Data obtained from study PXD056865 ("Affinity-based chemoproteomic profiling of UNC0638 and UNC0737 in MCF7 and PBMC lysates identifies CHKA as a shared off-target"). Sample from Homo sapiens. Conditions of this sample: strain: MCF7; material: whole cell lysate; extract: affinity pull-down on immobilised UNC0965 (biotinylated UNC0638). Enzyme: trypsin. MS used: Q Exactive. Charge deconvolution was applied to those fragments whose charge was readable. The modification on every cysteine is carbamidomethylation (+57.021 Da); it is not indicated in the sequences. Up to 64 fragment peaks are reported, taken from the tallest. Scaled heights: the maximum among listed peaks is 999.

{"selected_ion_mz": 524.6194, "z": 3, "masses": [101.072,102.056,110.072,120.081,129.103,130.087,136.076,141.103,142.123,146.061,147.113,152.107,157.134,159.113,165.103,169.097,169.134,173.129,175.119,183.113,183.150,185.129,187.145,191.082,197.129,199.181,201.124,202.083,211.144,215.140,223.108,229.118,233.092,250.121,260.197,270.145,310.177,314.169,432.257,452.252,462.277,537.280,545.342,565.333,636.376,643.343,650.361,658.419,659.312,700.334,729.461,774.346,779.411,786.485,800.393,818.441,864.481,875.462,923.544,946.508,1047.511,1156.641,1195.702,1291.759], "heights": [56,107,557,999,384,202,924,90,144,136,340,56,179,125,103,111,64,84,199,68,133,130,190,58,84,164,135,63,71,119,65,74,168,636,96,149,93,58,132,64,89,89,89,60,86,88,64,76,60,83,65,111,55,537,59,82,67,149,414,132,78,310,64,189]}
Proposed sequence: LTSNPLASHDYILK (secure, 99%)
Modified residues: none
Elemental formula: C71H114N18O22
Mass error: +0.5 ppm
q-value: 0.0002
Species: Homo sapiens
Observed mass: 1570.836 Da
Residues whose order the peaks leave open: L1-T2, S3-N4, P5-L6, S8-Y11
Interpreted peaks: immonium H at 110.07; y1-H2O at 129.10; y1-NH3 at 130.09; immonium Y at 136.08; y1 at 147.11; y3 2+ at 187.15; b2-H2O at 197.13; b2 at 215.14; y2 at 260.20; y7 at 875.46; y8 at 946.51; y10 at 1156.64